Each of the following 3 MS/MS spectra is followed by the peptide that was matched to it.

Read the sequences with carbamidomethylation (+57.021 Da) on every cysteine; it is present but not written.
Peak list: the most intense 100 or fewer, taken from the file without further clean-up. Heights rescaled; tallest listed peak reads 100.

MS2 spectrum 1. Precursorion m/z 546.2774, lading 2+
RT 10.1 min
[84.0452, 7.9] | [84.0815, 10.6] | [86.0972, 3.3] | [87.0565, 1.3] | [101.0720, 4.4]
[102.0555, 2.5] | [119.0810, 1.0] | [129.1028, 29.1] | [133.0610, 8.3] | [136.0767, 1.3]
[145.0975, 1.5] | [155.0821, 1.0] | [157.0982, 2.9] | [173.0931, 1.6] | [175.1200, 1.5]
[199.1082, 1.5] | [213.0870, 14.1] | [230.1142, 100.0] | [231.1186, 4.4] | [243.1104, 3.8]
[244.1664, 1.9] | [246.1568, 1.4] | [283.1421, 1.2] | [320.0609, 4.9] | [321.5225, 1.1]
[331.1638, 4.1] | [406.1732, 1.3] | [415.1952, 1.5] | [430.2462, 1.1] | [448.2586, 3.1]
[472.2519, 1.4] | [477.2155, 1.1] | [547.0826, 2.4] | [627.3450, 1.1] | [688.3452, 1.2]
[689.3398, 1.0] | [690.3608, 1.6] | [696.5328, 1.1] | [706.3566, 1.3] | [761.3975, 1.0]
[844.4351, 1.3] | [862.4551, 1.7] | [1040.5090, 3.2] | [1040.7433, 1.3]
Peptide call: GVKYNQATPN
Match confidence: 99%
Molecular formula: C47H74N14O16
Protein: Vasodilator-stimulated phosphoprotein (VASP, P50552)
Protein's organism: Homo sapiens
Fragment ions:
* 133.0610 = y1 +N
* 230.1142 = y2 +P
* 331.1638 = y3 +T
* 157.0982 = b2 +GV
* 448.2586 = b4 +KY
* 690.3608 = b6 +NQ
* 761.3975 = b7 +A
* 862.4551 = b8 +T
* 213.0870 = y2-NH3
* 430.2462 = b4-H2O
* 844.4351 = b8-H2O
* 129.1028 = a2
* 145.0975 = int. AT-CO
* 155.0821 = int. AT-H2O
* 173.0931 = int. AT
* 199.1082 = int. TP
* 243.1104 = int. NQ
* 406.1732 = int. YNQ
* 415.1952 = int. NQAT
* 477.2155 = int. YNQA
* 84.0452 = Imm-Q-NH3
* 84.0815 = Imm-K-NH3
* 87.0565 = Imm-N
* 101.0720 = Imm-Q
* 136.0767 = Imm-Y
* 231.1186 = y2+i

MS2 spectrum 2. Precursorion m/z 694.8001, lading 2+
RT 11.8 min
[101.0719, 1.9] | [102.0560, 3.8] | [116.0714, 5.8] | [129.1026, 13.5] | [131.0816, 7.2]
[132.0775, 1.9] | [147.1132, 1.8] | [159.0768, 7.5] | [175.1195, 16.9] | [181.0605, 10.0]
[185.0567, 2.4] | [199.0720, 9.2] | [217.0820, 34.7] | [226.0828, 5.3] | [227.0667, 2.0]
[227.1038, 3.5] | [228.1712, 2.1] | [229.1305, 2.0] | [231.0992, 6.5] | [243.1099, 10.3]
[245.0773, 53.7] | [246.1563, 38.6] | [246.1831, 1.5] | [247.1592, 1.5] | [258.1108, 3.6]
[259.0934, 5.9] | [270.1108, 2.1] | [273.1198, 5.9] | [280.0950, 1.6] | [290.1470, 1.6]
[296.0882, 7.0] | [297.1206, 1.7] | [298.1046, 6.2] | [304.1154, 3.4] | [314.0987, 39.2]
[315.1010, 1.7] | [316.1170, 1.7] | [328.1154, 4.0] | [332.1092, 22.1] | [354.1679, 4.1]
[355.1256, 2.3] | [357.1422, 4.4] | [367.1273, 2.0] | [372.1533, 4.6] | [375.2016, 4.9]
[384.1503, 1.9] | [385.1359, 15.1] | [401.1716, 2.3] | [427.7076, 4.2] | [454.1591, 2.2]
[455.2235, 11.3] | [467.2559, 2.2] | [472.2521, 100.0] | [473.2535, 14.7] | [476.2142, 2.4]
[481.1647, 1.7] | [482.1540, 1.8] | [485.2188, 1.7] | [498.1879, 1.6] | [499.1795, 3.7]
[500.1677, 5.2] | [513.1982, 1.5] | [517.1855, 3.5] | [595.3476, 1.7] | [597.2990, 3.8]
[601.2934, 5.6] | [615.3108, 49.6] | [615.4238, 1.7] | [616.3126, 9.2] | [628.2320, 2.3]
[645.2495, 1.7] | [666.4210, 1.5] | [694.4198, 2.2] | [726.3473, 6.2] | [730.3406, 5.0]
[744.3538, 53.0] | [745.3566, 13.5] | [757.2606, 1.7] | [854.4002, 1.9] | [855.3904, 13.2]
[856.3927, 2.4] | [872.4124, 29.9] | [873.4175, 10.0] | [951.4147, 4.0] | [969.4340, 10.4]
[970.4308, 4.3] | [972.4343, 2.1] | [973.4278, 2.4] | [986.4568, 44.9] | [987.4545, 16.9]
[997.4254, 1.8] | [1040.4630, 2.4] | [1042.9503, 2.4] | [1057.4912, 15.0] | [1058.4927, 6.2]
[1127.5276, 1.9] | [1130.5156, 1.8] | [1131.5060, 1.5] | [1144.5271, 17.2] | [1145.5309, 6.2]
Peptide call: DESANQEE(+14.02)PEAR
Match confidence: 85%
Molecular formula: C54H85N17O26
Protein: Vasodilator-stimulated phosphoprotein (VASP, P50552)
Protein's organism: Homo sapiens
Fragment ions:
* 175.1195 = y1 +R
* 246.1563 = y2 +A
* 375.2016 = y3 +E
* 472.2521 = y4 +P
* 615.3108 = y5 +E(+14.02)
* 744.3538 = y6 +E
* 872.4124 = y7 +Q
* 986.4568 = y8 +N
* 1057.4912 = y9 +A
* 1144.5271 = y10 +S
* 245.0773 = b2 +DE
* 332.1092 = b3 +S
* 517.1855 = b5 +AN
* 645.2495 = b6 +Q
* 229.1305 = y2-NH3
* 455.2235 = y4-NH3
* 597.2990 = y5-H2O
* 726.3473 = y6-H2O
* 854.4002 = y7-H2O
* 855.3904 = y7-NH3
* 427.7076 = y7-H2O²⁺
* 969.4340 = y8-NH3
* 485.2188 = y8-NH3²⁺
* 1040.4630 = y9-NH3
* 227.0667 = b2-H2O
* 314.0987 = b3-H2O
* 385.1359 = b4-H2O
* 499.1795 = b5-H2O
* 500.1677 = b5-NH3
* 757.2606 = b7-NH3
* 217.0820 = a2
* 304.1154 = a3
* 131.0816 = int. SA-CO
* 159.0768 = int. SA
* 227.1038 = int. PE
* 243.1099 = int. NQ
* 258.1108 = int. QE
* 273.1198 = int. SAN
* 372.1533 = int. NQE
* 101.0719 = Imm-Q
* 102.0560 = Imm-E
* 247.1592 = y2+i
* 315.1010 = b3-H2O+i
* 473.2535 = y4+i
* 616.3126 = y5+i
* 745.3566 = y6+i
* 856.3927 = y7-NH3+i
* 873.4175 = y7+i
* 970.4308 = y8-NH3+i
* 987.4545 = y8+i
* 1058.4927 = y9+i
* 1145.5309 = y10+i

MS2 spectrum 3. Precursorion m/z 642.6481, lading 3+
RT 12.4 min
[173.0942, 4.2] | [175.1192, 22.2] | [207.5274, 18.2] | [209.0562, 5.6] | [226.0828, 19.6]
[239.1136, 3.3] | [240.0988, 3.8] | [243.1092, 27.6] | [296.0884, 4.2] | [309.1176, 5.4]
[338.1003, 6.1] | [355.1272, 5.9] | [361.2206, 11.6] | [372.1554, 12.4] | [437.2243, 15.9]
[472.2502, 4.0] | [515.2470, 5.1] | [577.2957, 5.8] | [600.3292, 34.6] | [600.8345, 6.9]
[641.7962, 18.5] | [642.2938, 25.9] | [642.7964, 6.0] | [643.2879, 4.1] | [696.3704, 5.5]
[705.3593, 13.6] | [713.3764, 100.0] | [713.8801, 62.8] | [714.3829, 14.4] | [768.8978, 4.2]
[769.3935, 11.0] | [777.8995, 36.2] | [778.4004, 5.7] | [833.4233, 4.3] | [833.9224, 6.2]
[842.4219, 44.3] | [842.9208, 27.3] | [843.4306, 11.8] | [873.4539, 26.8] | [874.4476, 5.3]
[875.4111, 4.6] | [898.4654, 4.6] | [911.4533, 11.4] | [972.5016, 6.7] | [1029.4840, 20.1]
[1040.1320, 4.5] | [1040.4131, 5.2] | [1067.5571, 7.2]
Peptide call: NQEEPEARVPAQSESVR
Match confidence: 99%
Molecular formula: C78H128N26O31
Protein: Vasodilator-stimulated phosphoprotein (VASP, P50552)
Protein's organism: Homo sapiens
Fragment ions:
* 175.1192 = y1 +R
* 361.2206 = y3 +SV
* 577.2957 = y5 +SE
* 705.3593 = y6 +Q
* 873.4539 = y8 +PA
* 437.2243 = y8²⁺
* 600.3292 = y11²⁺ +ARV
* 713.3764 = y13²⁺ +PE
* 777.8995 = y14²⁺ +E
* 842.4219 = y15²⁺ +E
* 243.1092 = b2 +NQ
* 372.1554 = b3 +E
* 472.2502 = y4-H2O
* 768.8978 = y14-H2O²⁺
* 769.3935 = y14-NH3²⁺
* 833.4233 = y15-H2O²⁺
* 226.0828 = b2-NH3
* 355.1272 = b3-NH3
* 600.8345 = y11²⁺+i
* 713.8801 = y13²⁺+i
* 714.3829 = y13²⁺+2i
* 778.4004 = y14²⁺+i
* 833.9224 = y15-H2O²⁺+i
* 842.9208 = y15²⁺+i

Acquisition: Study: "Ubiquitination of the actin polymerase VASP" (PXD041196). Sample from Homo sapiens. Conditions of this sample: strain: HEK293; material: immunoprecipitated Myc-VASP gel band; genotype: overexpression of Myc-tagged human VASP; treatment: MG-132; dose: 10 µM; time: 1 h; extract: Myc immunoprecipitation. Enzyme used for proteolysis: trypsin. Precursors were fragmented using HCD; instrument: Q Exactive HF.